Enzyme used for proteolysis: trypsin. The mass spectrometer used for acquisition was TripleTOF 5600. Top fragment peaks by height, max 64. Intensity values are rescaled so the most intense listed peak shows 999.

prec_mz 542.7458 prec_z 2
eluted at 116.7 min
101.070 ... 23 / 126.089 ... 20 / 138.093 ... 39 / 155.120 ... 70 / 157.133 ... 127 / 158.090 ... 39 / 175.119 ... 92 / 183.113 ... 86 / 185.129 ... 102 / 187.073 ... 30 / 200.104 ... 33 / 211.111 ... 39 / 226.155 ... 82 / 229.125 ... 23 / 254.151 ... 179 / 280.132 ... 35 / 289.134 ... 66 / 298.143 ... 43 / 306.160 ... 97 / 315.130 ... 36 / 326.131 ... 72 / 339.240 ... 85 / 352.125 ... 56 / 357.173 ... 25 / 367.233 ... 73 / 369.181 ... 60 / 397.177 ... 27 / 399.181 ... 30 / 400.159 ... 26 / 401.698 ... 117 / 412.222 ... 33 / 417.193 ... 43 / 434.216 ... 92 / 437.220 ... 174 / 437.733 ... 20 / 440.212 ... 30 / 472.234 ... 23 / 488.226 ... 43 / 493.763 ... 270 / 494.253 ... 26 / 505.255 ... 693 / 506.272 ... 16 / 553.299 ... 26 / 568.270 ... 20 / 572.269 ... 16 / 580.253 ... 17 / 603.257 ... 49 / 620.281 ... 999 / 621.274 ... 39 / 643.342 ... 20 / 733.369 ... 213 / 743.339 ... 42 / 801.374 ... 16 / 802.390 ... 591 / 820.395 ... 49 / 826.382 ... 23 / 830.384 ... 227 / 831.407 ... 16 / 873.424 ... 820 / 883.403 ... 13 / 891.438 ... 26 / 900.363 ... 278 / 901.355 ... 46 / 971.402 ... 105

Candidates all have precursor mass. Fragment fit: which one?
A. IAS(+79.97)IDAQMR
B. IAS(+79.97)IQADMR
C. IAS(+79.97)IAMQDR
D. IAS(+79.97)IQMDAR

Select A (IAS(+79.97)IDAQMR). Match counts for b and y ions: 10 for A, 8 for B, 7 for C and 7 for D.

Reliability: 0.99
Ion assignments:
175.119	y1
306.160	y2
434.216	y3
505.255	y4
620.281	y5
733.369	y6
900.363	y7
971.402	y8
185.129	b2
352.125	b3
158.090	y1-17
289.134	y2-17
417.193	y3-17
488.226	y4-17
603.257	y5-17
802.390	y7-98
401.698	y7-98^2+
873.424	y8-98
437.220	y8-98^2+
254.151	b3-98
367.233	b4-98
553.299	b6-98
157.133	a2
493.763	p-98^2+
187.073	internal DA
200.104	internal AQ
315.130	internal DAQ
101.070	Q immonium